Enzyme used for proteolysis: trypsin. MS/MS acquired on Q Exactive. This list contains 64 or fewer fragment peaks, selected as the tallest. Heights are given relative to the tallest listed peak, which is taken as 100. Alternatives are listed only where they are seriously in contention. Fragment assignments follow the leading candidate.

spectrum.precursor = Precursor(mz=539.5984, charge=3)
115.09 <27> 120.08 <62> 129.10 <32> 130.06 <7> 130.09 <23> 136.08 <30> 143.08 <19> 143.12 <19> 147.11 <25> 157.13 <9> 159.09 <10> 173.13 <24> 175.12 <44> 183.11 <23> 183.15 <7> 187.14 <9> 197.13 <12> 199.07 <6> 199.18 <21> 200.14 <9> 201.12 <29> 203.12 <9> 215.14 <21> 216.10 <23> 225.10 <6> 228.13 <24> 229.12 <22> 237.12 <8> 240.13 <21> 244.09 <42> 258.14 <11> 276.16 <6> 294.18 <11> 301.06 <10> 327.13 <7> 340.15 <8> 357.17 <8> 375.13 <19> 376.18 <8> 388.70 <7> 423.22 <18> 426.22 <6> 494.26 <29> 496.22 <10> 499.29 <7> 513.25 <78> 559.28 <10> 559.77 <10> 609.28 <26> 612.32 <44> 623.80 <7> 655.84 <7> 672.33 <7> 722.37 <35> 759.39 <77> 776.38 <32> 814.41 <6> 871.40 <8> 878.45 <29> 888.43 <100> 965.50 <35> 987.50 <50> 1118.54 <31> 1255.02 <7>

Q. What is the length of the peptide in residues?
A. Peptide length = 14 residues.

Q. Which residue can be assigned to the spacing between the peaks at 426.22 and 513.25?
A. Measured gap 87.03 versus residue mass 87.03: a match to serine (S).

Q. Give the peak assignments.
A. 175.12 [y1] | 426.22 [y3] | 513.25 [y4] | 612.32 [y5] | 759.39 [y6] | 888.43 [y7] | 987.50 [y8] | 494.26 [y8++] | 1118.54 [y9] | 559.77 [y9++] | 143.08 [b2] | 496.22 [y4-NH3] | 871.40 [y7-NH3] | 115.09 [a2] | 200.14 [internal LN-CO] | 201.12 [internal VE-CO] | 216.10 [internal NE-CO] | 225.10 [internal SH] | 228.13 [internal LN] | 229.12 [internal VE] | 244.09 [internal NE] | 357.17 [internal LNE] | 375.13 [internal NEM] | 120.08 [imm(F)]

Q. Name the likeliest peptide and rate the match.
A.
  AALNEMVEFVSHNR | very high

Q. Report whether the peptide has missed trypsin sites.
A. No missed sites.